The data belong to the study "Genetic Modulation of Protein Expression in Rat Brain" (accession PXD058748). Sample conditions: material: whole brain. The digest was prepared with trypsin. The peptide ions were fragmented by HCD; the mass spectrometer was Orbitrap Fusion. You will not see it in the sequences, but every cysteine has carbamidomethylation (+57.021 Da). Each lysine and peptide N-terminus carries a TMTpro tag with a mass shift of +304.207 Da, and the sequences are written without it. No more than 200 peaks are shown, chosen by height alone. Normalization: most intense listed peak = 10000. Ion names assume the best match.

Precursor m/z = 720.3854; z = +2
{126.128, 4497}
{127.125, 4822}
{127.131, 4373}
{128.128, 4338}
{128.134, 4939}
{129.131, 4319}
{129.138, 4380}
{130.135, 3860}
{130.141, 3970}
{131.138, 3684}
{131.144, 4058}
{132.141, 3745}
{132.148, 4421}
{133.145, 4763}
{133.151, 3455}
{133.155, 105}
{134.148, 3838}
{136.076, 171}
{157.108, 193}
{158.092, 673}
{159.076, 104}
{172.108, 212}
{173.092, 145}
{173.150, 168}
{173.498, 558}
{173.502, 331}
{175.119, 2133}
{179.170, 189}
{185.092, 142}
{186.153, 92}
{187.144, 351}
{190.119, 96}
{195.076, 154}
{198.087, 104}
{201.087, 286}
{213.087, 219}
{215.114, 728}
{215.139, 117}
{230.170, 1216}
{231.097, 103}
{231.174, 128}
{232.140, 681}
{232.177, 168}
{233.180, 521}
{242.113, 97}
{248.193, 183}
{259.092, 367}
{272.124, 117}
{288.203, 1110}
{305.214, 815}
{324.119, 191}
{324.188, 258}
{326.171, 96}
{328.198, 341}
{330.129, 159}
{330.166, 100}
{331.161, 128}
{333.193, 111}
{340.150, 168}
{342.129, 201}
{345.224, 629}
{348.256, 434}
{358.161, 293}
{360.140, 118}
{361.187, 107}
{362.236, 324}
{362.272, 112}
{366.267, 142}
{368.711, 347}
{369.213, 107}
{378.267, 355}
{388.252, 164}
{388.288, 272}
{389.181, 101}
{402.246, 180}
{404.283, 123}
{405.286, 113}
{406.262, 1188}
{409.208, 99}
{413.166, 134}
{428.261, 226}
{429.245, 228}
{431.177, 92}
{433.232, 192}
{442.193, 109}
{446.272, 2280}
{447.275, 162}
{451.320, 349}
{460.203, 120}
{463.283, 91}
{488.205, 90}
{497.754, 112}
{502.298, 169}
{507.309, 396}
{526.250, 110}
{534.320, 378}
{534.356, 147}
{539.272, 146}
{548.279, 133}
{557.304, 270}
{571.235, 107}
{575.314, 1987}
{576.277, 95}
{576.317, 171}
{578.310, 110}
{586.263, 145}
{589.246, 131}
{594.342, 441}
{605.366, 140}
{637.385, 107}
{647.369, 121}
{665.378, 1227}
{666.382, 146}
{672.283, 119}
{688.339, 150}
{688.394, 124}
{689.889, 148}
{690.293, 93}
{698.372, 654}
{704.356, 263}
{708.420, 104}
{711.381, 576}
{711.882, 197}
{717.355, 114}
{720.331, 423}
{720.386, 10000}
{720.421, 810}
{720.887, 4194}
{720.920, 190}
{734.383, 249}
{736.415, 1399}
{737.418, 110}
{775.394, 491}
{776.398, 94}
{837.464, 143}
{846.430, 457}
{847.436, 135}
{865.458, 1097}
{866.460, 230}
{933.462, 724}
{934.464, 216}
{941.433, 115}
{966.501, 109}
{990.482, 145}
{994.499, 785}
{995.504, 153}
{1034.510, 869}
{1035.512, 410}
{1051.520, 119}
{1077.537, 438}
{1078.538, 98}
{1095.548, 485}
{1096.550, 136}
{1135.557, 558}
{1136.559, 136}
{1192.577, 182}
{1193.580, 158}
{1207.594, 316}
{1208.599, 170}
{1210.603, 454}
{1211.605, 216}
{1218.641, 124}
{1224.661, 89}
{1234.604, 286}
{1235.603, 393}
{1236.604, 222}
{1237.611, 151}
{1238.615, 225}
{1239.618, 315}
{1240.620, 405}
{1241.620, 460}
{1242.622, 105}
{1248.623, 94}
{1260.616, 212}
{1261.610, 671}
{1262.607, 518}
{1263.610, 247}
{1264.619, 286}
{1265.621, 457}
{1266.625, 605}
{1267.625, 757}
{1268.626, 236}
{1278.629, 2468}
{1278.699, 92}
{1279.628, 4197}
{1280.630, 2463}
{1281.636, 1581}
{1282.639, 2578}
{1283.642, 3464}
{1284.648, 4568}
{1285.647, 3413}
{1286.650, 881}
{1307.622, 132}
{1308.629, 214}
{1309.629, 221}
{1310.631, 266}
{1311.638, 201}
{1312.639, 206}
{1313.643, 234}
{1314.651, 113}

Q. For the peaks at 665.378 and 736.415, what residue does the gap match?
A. A difference of 71.037 is observed; it matches alanine (A), residue mass 71.037.

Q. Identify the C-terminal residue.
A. Arginine, written R.

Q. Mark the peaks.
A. 175.12 y1 +R | 232.14 y2 +G | 345.22 y3 +I | 446.27 y4 +T | 575.31 y5 +E | 704.36 y6 +E | 775.39 y7 +A | 846.43 y8 +A | 933.46 y9 +S | 1034.51 y10 +T | 406.26 b1 +T | 507.31 b2 +T | 594.34 b3 +S | 665.38 b4 +A | 736.42 b5 +A | 865.46 b6 +E | 994.50 b7 +E | 1095.55 b8 +T | 157.11 y1-H2O | 158.09 y1-NH3 | 215.11 y2-NH3 | 328.20 y3-NH3 | 428.26 y4-H2O | 429.25 y4-NH3 | 557.30 y5-H2O | 647.37 b4-H2O | 1077.54 b8-H2O | 378.27 a1 | 637.39 a4 | 708.42 a5 | 837.46 a6 | 966.50 a7 | 711.38 precursor-H2O 2+ | 720.39 precursor 2+ | 272.12 internal AAE | 330.13 internal AEE | 331.16 internal TSAA | 342.13 internal EET-H2O | 360.14 internal EET | 431.18 internal AEET | 305.21 whole tag | 126.13 reporter | 127.13 reporter | 127.13 reporter | 128.13 reporter | 128.13 reporter | 129.13 reporter | 129.14 reporter | 130.14 reporter | 130.14 reporter | 131.14 reporter | 131.14 reporter | 132.14 reporter | 132.15 reporter | 133.15 reporter | 133.15 reporter | 133.16 reporter | 134.15 reporter | 447.28 y4 isotope | 576.32 y5 isotope | 666.38 b4 isotope | 711.88 precursor-H2O 2+ isotope | 720.89 precursor 2+ isotope | 737.42 b5 isotope | 776.40 y7 isotope | 847.44 y8 isotope | 866.46 b6 isotope | 934.46 y9 isotope | 995.50 b7 isotope | 1035.51 y10 isotope | 1078.54 b8-H2O isotope | 1096.55 b8 isotope

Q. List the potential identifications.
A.
- TTSAAEETIGR	high